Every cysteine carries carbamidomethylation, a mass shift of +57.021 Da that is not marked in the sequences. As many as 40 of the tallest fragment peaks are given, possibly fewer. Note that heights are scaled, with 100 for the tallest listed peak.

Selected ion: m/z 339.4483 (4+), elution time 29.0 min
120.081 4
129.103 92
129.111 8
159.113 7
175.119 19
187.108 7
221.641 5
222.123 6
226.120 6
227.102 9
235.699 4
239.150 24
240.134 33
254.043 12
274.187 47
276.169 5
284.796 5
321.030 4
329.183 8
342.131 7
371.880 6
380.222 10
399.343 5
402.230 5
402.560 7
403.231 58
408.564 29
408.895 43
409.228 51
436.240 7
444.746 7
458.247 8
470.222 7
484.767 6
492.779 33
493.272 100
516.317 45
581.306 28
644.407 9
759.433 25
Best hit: LQKPQ[Deamidated]DKLEVR (toss-up) or LQ[Deamidated]KPQDKLEVR (toss-up)
Protein: Phospholipase B1, membrane-associated (PLB1, Q6P1J6)
Position in protein: 353-363
Measured neutral mass: 1353.764 Da
Fragment matches (best match): y8^2+ at 493.27 | y3 at 403.23 | y2 at 274.19 | y4 at 516.32 | y6 at 759.43 | y1 at 175.12 | y6^2+ at 380.22 | y5 at 644.41 | internal PQ[Deamidated] at 227.10 | y8^3+ at 329.18 | internal PQ[Deamidated]D at 342.13 | y7^2+ at 444.75 | internal KPQ[Deamidated]D at 470.22 | y9^3+ at 371.88

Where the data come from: Sample species: Homo sapiens. Protein digestion was performed with trypsin. Which fragmentation method? HCD.